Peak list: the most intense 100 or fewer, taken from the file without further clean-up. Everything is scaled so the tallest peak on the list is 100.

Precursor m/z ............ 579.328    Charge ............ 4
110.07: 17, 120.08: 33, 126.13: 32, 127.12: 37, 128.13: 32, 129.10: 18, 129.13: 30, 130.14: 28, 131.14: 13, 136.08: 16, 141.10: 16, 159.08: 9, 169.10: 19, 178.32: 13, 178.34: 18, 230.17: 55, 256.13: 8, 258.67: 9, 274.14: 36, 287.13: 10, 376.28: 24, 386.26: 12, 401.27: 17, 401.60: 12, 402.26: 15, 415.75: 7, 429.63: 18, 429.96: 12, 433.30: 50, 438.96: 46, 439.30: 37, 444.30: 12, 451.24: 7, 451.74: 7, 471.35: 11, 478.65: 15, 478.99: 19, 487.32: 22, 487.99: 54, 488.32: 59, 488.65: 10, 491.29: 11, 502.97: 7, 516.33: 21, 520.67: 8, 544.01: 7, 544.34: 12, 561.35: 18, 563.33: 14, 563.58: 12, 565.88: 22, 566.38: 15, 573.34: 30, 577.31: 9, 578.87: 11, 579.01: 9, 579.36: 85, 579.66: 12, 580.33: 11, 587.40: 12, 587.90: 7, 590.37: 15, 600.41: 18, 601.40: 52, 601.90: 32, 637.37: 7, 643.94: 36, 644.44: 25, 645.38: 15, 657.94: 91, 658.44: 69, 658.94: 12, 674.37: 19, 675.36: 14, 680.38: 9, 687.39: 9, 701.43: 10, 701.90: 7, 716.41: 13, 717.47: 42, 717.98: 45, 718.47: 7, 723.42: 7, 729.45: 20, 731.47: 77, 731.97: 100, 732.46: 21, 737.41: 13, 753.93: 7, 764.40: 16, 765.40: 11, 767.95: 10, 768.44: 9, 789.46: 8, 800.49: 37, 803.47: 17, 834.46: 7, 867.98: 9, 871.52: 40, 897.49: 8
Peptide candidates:
1) TIEK[TMT6plex]FEK[TMT6plex]EAAEM[Oxidation]GK[TMT6plex] 55%
2) something unlisted 45%
Peak labels: 230.17 -> whole tag | 433.30 -> y2 | 127.12 -> reporter ion | 120.08 -> imm F | 126.13 -> reporter ion | 128.13 -> reporter ion | 129.13 -> reporter ion | 130.14 -> reporter ion | 376.28 -> y1 | 516.33 -> y3-CH4SO | 803.47 -> b10++ | 645.38 -> y4-CH4SO | 563.33 -> precursor-CH4SO++++ | 131.14 -> reporter ion | 716.41 -> y5-CH4SO | 563.58 -> precursor-CH4SO++++ isotope | 701.43 -> b4 | 767.95 -> b9++ | 867.98 -> b11++ | 415.75 -> b5-H2O++ | 723.42 -> b8-H2O++

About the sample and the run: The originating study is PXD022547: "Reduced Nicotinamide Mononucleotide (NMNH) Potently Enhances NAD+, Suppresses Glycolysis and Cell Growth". Organism of origin: Homo sapiens. The sample: material: cultured cells. The proteins were cleaved with trypsin. The peptide ions were fragmented by HCD; the mass spectrometer was Orbitrap Fusion Lumos.